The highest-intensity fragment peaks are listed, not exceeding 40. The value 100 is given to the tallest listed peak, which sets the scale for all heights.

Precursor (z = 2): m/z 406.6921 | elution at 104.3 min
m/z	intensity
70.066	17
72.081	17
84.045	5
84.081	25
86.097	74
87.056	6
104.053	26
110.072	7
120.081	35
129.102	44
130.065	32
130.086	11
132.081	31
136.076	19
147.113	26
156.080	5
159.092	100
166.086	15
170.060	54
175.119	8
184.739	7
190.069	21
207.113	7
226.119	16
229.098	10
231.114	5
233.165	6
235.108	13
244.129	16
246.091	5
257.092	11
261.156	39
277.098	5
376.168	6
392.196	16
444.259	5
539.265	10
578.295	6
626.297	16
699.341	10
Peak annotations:
159.092: immonium W
129.102: y1-18
261.156: y2
120.081: immonium F
104.053: immonium M
147.113: y1
84.081: immonium K-17
626.297: y5
244.129: y2-17
392.196: y3
130.086: y1-17
539.265: y4
87.056: immonium N
What it could be:
1. WSFMNK | 0.99
Precursor error: +1.2 ppm
Matched intensity: 47%
Source protein: NADH dehydrogenase [ubiquinone] flavoprotein 1, mitochondrial (NDUFV1, P49821)
Location: 99-104
Organism: Homo sapiens
Measured neutral mass: 811.370 Da
Order not shown by the fragments: none

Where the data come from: Sample species: Homo sapiens. Proteolysis was carried out with trypsin. Spectra were acquired by HCD fragmentation.